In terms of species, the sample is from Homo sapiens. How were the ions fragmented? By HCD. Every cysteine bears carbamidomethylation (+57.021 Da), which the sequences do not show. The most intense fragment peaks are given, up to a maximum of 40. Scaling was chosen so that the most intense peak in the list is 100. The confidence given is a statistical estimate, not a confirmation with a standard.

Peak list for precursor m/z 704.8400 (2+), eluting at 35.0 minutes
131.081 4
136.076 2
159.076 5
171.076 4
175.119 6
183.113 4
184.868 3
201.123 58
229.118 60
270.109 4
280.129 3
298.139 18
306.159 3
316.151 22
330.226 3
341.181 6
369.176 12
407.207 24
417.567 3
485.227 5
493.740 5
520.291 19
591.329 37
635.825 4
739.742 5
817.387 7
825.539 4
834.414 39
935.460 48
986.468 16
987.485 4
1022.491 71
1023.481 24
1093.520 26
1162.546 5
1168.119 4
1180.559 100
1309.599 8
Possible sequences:
1) VESASTQDALTMR [confident, 99%]
Mods: none; Calculated mass: 1407.6664 Da; Precursor error: -0.7 ppm; Intensity explained: 85%; Protein match: Tumor necrosis factor receptor superfamily member 19 (TNFRSF19, Q9NS68); Species: Homo sapiens
Assigned peaks: 131.081 internal-SA-CO, 159.076 internal-SA, 175.119 y1+, 201.123 a2+, 229.118 b2+, 298.139 b3-H2O+, 306.159 y2+, 316.151 b3+, 369.176 b4-H2O+, 407.207 y3+, 520.291 y4+, 591.329 y5+, 817.387 y7-NH3+, 834.414 y7+, 935.460 y8+, 1022.491 y9+, 1093.520 y10+, 1162.546 y11-H2O+, 1180.559 y11+, 1309.599 y12+